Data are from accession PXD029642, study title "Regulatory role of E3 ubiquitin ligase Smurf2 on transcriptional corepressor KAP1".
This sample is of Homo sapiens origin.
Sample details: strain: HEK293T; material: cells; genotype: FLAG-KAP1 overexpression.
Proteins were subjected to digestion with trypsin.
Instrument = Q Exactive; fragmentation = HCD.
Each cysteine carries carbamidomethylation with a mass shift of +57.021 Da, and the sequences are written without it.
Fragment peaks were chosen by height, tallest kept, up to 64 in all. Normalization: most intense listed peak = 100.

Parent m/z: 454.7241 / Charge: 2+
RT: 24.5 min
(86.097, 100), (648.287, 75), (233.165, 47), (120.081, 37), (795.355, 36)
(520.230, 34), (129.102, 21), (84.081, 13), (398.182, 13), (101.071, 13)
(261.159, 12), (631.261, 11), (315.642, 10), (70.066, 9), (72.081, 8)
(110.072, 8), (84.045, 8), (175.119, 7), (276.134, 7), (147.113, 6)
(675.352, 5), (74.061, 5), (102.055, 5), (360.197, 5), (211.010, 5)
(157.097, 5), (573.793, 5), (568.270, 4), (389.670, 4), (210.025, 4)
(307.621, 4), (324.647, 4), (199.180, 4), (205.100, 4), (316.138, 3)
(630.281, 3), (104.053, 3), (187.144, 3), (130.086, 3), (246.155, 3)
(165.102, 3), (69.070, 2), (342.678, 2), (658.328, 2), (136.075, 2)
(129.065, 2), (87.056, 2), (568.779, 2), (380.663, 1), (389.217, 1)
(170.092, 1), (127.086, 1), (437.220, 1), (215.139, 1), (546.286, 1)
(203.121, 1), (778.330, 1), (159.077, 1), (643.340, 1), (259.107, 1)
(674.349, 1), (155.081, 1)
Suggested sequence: IFQCNAR - 99%
Modifications: only the fixed ones | Formula: C38H61N13O11S | Error: +0.2 ppm | Matched intensity: 72% | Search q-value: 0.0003 | Organism: Homo sapiens | Precursor neutral mass: 907.434 Da | Residues the ladder does not order: none
Fragment assignments: [(175.119, "y1 +R"), (246.155, "y2 +A"), (360.197, "y3 +N"), (520.230, "y4 +C"), (648.287, "y5 +Q"), (324.647, "y5(2+)"), (795.355, "y6 +F"), (398.182, "y6(2+)"), (261.159, "b2 +IF"), (389.217, "b3 +Q"), (631.261, "y5-NH3"), (316.138, "y5-NH3(2+)"), (778.330, "y6-NH3"), (389.670, "y6-NH3(2+)"), (233.165, "a2"), (276.134, "FQ internal"), (84.045, "immonium Q-NH3"), (86.097, "immonium L/I"), (87.056, "immonium N"), (101.071, "immonium Q"), (120.081, "immonium F")]